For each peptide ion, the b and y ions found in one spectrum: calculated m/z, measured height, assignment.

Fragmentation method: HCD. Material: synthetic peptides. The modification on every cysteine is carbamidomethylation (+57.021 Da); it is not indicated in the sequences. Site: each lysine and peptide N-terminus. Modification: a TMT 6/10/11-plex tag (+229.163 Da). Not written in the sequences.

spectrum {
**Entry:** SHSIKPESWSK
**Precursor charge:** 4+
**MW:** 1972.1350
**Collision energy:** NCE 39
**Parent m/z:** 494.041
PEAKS
1) mass=227.634;height=19 = b2^2
2) mass=271.150;height=27 = b3^2
3) mass=317.202;height=12 = b1
4) mass=327.692;height=4 = b4^2
5) mass=337.883;height=25 = b5^3
6) mass=376.276;height=52 = y1
7) mass=413.248;height=8 = b7^3
8) mass=442.259;height=4 = b8^3
9) mass=454.261;height=22 = b2
10) mass=463.308;height=100 = y2
11) mass=478.290;height=3 = y8^3
12) mass=481.761;height=5 = y6^2
13) mass=506.321;height=95 = b5^2
14) mass=541.293;height=26 = b3
15) mass=619.369;height=17 = b7^2
16) mass=649.387;height=21 = y3
17) mass=654.377;height=14 = b4
18) mass=660.390;height=20 = y7^2
19) mass=662.885;height=19 = b8^2
20) mass=736.419;height=26 = y4
21) mass=865.462;height=5 = y5
22) mass=962.514;height=10 = y6
}

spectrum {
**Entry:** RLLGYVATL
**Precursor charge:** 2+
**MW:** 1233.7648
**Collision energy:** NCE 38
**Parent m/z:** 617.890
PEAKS
1) mass=132.102;height=17 = y1
2) mass=233.150;height=57 = y2
3) mass=304.187;height=2 = y3
4) mass=335.234;height=11 = b4^2
5) mass=386.271;height=8 = b1
6) mass=416.766;height=65 = b5^2
7) mass=466.300;height=92 = b6^2
8) mass=499.355;height=2 = b2
9) mass=501.819;height=100 = b7^2
10) mass=552.342;height=33 = b8^2
11) mass=612.439;height=3 = b3
12) mass=669.461;height=8 = b4
13) mass=832.524;height=30 = b5
14) mass=931.593;height=20 = b6
15) mass=1002.630;height=18 = b7
16) mass=1103.677;height=2 = b8
}

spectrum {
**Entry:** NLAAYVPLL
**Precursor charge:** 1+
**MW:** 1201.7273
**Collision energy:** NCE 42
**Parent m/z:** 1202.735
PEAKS
1) mass=245.186;height=2 = y2
2) mass=342.239;height=1 = y3
3) mass=344.213;height=63 = b1
4) mass=457.297;height=56 = b2
5) mass=528.334;height=100 = b3
6) mass=599.371;height=67 = b4
7) mass=762.435;height=10 = b5
}